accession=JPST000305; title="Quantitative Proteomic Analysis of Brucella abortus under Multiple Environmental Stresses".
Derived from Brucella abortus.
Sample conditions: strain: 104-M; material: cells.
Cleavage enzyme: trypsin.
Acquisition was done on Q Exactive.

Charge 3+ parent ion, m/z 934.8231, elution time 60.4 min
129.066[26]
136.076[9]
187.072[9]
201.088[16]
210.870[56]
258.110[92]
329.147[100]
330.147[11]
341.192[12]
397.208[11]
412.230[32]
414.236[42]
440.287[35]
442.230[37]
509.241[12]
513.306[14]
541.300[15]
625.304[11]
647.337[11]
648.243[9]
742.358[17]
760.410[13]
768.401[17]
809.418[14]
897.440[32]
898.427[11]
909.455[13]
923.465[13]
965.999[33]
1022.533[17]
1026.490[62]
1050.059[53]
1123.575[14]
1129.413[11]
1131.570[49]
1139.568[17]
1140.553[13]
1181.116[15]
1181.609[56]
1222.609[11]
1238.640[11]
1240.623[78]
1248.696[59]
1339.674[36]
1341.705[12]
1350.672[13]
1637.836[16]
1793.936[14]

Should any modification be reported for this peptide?
None to report.

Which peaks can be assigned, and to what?
y3 +GHK 341.192, y4 +A 412.230, y7 +QEV 768.401, y8 +E 897.440, y9 +E 1026.490, y10 +I 1139.568, y11 +T 1240.623, y12 +V 1339.674, y15 +GQI 1637.836, y17 +GV 1793.936, y18++ +H 965.999, y20++ +PA 1050.059, y21++ +Y 1131.570, y22++ +V 1181.116, b2 +AG 129.066, b3 +E 258.110, b4 +A 329.147, b5 +I 442.230, b6 +V 541.300, b13 1222.609, b14 +Q 1350.672, a5 414.236, a6 513.306, internal-GE 187.072, internal-EA 201.088, Y immonium 136.076

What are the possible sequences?
AGEAIVYPAHGVGQIVTIEEQEVAGHK
P(correct): 99%

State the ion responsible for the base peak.
The ion b4 accounts for m/z 329.147: the first 4 residues (AGEA), charge 1+.